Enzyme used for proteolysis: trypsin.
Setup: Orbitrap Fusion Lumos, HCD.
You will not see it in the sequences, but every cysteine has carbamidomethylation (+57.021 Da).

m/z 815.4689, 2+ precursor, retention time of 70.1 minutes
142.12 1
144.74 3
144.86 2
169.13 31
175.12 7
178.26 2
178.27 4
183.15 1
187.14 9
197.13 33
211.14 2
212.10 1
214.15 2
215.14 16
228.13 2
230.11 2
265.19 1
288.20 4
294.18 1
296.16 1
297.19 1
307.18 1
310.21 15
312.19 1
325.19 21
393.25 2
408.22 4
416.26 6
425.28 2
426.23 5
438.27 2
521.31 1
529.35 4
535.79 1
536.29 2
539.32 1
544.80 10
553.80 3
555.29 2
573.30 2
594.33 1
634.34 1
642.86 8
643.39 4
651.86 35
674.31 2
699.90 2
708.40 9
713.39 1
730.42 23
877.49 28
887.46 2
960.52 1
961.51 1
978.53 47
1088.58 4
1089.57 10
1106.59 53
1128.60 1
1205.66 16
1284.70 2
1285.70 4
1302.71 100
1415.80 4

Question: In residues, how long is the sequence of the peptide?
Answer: The peptide is 14 residues long.

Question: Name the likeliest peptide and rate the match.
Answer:
- ITIPVQTFSNLQIR (confident)

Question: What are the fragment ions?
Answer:
y1: 175.12
y2: 288.20
y3: 416.26
y4: 529.35
y5: 643.39
y6: 730.42
y7: 877.49
y8: 978.53
y9: 1106.59
y9 2+: 553.80
y10: 1205.66
y11: 1302.71
y11 2+: 651.86
y12: 1415.80
y12 2+: 708.40
b2: 215.14
b4: 425.28
y6-NH3: 713.39
y8-H2O: 960.52
y8-NH3: 961.51
y9-H2O: 1088.58
y9-NH3: 1089.57
y9-H2O 2+: 544.80
y10-H2O 2+: 594.33
y11-H2O: 1284.70
y11-NH3: 1285.70
y11-H2O 2+: 642.86
y12-NH3 2+: 699.90
b2-H2O: 197.13
b3-H2O: 310.21
a2: 187.14
internal IP-CO: 183.15
internal IP: 211.14
internal QT-H2O: 212.10
internal VQ: 228.13
internal QT: 230.11
internal TIP-H2O: 294.18
internal TIP: 312.19
internal PVQ: 325.19
internal PVQT: 426.23
internal IPVQ: 438.27
internal PVQTF: 573.30

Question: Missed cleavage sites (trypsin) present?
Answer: There are none.

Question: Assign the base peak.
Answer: m/z 1302.71 corresponds to y11, i.e. the last 11 residues (PVQTFSNLQIR), charge 1+.

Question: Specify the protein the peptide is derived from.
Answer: Glial fibrillary acidic protein (GFAP, A0A2I3NFW1, Papio anubis), residues 377 to 390.

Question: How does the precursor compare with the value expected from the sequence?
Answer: -1.1 ppm, based on a calculated m/z of 815.4698.